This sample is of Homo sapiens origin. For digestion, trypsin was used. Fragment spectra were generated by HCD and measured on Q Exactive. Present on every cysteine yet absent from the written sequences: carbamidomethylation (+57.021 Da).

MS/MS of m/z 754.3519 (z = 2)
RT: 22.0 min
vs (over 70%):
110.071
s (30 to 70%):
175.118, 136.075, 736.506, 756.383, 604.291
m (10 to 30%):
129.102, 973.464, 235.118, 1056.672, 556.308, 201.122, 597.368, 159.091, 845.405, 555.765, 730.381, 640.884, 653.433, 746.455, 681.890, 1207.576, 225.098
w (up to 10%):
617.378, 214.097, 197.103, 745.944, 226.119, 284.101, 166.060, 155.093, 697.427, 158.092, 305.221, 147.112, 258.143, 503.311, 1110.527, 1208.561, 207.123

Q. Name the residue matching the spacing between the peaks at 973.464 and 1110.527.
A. Taking the difference yields 137.063, in agreement with histidine (H), residue mass 137.059.

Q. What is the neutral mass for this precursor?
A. With 1.00728 as the proton mass, (m/z − 1.00728) × 2 = 1506.689 Da.

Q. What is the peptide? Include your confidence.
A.
- WNPHQDLQAQDR, probability 99%

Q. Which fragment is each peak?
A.
110.071: imm(H)
158.092: y1-NH3
159.091: imm(W)
175.118: y1
207.123: int. PH-CO
235.118: int. PH
284.101: b2-NH3
555.765: y9++
604.291: y10++
730.381: y6
845.405: y7
973.464: y8
1110.527: y9
1207.576: y10

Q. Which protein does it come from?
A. SWI/SNF-related matrix-associated actin-dependent regulator of chromatin subfamily A member 2 (SMARCA2, P51531), residues 1148 to 1159; the same sequence is also encoded elsewhere (other genes: 1).